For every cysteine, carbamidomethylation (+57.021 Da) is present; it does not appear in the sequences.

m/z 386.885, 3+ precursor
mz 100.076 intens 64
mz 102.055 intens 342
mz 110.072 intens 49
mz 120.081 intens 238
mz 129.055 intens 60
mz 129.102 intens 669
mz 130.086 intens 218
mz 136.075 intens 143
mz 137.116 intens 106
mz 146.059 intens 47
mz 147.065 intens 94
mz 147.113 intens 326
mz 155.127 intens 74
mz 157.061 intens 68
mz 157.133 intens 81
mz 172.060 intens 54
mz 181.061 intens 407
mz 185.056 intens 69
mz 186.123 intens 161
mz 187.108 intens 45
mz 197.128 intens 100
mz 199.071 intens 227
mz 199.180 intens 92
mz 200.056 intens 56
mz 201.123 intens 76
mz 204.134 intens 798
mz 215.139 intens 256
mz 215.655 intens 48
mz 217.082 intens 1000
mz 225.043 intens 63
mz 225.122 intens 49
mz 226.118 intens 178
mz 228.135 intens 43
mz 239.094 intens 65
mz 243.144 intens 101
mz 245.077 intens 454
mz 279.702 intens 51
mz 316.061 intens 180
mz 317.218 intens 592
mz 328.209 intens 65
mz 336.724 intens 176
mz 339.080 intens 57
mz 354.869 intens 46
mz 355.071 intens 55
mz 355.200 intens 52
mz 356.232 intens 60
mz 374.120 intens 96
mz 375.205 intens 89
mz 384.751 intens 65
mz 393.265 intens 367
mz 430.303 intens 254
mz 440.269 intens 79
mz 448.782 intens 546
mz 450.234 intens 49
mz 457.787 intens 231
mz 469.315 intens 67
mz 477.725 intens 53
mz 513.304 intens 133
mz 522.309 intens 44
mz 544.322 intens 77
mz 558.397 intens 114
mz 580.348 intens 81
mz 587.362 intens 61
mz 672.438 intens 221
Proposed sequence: DEELNKLLGK
Confidence in the match: high
Modifications: none
Elemental formula: C50H87N13O18
Theoretical neutral mass: 1157.6292 Da
Explained intensity: 66%
Annotated peaks:
mz 100.076 intens 64 <?>
mz 102.055 intens 342 <imm. E>
mz 110.072 intens 49 <?>
mz 120.081 intens 238 <?>
mz 129.055 intens 60 <?>
mz 129.102 intens 669 <y1-H2O>
mz 130.086 intens 218 <y1-NH3>
mz 136.075 intens 143 <?>
mz 137.116 intens 106 <?>
mz 146.059 intens 47 <?>
mz 147.065 intens 94 <?>
mz 147.113 intens 326 <y1>
mz 155.127 intens 74 <?>
mz 157.061 intens 68 <?>
mz 157.133 intens 81 <?>
mz 172.060 intens 54 <?>
mz 181.061 intens 407 <?>
mz 185.056 intens 69 <?>
mz 186.123 intens 161 <y2-H2O>
mz 187.108 intens 45 <y2-NH3>
mz 197.128 intens 100 <?>
mz 199.071 intens 227 <?>
mz 199.180 intens 92 <?>
mz 200.056 intens 56 <?>
mz 201.123 intens 76 <?>
mz 204.134 intens 798 <y2>
mz 215.139 intens 256 <?>
mz 215.655 intens 48 <y4++>
mz 217.082 intens 1000 <a2>
mz 225.043 intens 63 <?>
mz 225.122 intens 49 <?>
mz 226.118 intens 178 <?>
mz 228.135 intens 43 <int LN>
mz 239.094 intens 65 <?>
mz 243.144 intens 101 <int NK>
mz 245.077 intens 454 <b2>
mz 279.702 intens 51 <y5++>
mz 316.061 intens 180 <?>
mz 317.218 intens 592 <y3>
mz 328.209 intens 65 <y6-NH3++>
mz 336.724 intens 176 <y6++>
mz 339.080 intens 57 <?>
mz 354.869 intens 46 <?>
mz 355.071 intens 55 <?>
mz 355.200 intens 52 <?>
mz 356.232 intens 60 <?>
mz 374.120 intens 96 <b3>
mz 375.205 intens 89 <?>
mz 384.751 intens 65 <y7-NH3++>
mz 393.265 intens 367 <y7++>
mz 430.303 intens 254 <y4>
mz 440.269 intens 79 <?>
mz 448.782 intens 546 <y8-H2O++>
mz 450.234 intens 49 <?>
mz 457.787 intens 231 <y8++>
mz 469.315 intens 67 <int LNKL>
mz 477.725 intens 53 <?>
mz 513.304 intens 133 <y9-H2O++>
mz 522.309 intens 44 <y9++>
mz 544.322 intens 77 <?>
mz 558.397 intens 114 <y5>
mz 580.348 intens 81 <?>
mz 587.362 intens 61 <?>
mz 672.438 intens 221 <y6>

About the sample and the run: Sample from Homo sapiens. Experimental condition: material: prostate tissue (FFPE radical prostatectomy); extract: whole cell protein extract, SAX fractionated; method: Super-SILAC spike-in reference, Q Exactive. Precursors were fragmented using HCD.